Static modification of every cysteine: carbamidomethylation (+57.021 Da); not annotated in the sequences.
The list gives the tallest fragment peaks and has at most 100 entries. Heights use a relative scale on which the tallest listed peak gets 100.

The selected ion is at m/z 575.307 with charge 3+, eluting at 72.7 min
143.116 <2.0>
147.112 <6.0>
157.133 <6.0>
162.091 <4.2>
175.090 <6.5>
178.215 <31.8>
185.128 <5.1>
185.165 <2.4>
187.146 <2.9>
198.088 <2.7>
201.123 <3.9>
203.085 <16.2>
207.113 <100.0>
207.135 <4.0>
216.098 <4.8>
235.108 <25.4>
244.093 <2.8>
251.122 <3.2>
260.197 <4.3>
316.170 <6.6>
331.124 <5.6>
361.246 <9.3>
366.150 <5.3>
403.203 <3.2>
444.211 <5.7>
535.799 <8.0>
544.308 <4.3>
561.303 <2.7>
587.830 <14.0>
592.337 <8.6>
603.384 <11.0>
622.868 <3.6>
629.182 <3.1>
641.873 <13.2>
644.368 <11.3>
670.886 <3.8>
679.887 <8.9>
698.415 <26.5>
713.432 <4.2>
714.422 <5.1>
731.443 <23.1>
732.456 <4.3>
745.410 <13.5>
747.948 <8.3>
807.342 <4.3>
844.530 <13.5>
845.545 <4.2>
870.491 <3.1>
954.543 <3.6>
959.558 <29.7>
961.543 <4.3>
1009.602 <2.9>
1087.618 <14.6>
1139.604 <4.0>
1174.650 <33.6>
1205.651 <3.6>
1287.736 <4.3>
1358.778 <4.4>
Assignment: SFMALSQDIQK(+114.04)TIK, probability 99%
Monoisotopic mass: 1722.8975 Da; Share of listed intensity explained: 74%; Protein match: Caprin-1 (CAPRIN1, Q14444); Residues: 115-128; Protein's organism: Homo sapiens; Precursor neutral mass: 1722.899 Da; Order taken from the database: S1-F2
Annotated peaks: y(1) = 147.112 | internal AL-CO = 157.133 | internal MA-CO = 175.090 | internal AL = 185.128 | internal SQ-H2O = 198.088 | internal LS = 201.123 | internal MA = 203.085 | a(2) = 207.113 | internal SQ = 216.098 | b(2) = 235.108 | internal QD = 244.093 | y(2) = 260.197 | internal MAL = 316.170 | internal SQD = 331.124 | y(3) = 361.246 | b(3) = 366.150 | internal MALS = 403.203 | internal LSQD = 444.211 | y(8)-NH3(2+) = 535.799 | y(8)(2+) = 544.308 | y(9)(2+) = 587.830 | y(4) = 603.384 | y(10)(2+) = 644.368 | y(11)-H2O(2+) = 670.886 | y(11)(2+) = 679.887 | y(5)-H2O = 713.432 | y(5)-NH3 = 714.422 | y(5) = 731.443 | y(12)(2+) = 745.410 | y(6) = 844.530 | y(7) = 959.558 | y(8) = 1087.618 | y(9) = 1174.650 | y(10) = 1287.736 | y(11) = 1358.778

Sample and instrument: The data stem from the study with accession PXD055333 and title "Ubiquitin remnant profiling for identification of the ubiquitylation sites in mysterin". Taxon: Homo sapiens. Experimental condition: strain: HEK293T; material: cells; extract: K-ε-GG ubiquitin remnant peptide enrichment. The protein sample was treated with trypsin for digestion. Fragmentation was carried out by HCD, with Orbitrap Fusion Lumos as the instrument.